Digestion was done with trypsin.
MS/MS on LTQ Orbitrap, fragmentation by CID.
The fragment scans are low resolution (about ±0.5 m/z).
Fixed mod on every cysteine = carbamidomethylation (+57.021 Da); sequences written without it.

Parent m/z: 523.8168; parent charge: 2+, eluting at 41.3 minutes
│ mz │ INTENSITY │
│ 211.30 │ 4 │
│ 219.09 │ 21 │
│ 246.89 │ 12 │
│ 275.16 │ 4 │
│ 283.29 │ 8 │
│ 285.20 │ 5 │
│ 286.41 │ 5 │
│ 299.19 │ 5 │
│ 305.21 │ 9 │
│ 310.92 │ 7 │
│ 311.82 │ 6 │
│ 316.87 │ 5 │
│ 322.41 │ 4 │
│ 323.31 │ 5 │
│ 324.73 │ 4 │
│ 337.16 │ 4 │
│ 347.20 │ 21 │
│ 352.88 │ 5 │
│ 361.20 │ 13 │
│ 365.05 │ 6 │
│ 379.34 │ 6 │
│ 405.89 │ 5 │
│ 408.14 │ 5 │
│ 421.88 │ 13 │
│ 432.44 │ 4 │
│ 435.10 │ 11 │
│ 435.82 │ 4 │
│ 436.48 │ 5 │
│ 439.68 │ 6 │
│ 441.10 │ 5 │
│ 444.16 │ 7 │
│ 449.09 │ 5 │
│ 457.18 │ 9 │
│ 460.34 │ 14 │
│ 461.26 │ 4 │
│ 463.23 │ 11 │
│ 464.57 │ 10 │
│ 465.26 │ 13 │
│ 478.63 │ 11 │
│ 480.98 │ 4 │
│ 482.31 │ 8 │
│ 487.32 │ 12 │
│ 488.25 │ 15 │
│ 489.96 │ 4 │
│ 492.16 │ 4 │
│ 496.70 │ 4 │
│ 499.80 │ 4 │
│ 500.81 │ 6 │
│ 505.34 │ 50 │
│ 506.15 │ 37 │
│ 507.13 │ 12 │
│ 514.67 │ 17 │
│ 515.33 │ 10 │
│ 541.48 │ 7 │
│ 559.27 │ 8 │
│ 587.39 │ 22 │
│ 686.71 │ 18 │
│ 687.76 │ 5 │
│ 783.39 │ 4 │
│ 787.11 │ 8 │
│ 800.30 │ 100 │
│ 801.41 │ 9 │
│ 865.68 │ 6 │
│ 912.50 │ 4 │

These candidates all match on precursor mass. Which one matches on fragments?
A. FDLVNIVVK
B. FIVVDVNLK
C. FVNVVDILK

C fits best. Count the b and y ions that match: 2 for A, 2 for B and 9 for C.

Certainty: 98%
Peak annotations:
800.30  y7
587.39  y5
219.09  a2
514.67  precursor-H2O(2+)
488.25  y4
460.34  b4
361.20  b3
246.89  b2
801.41  y7 isotope
559.27  b5
461.26  b4 isotope
783.39  y7-NH3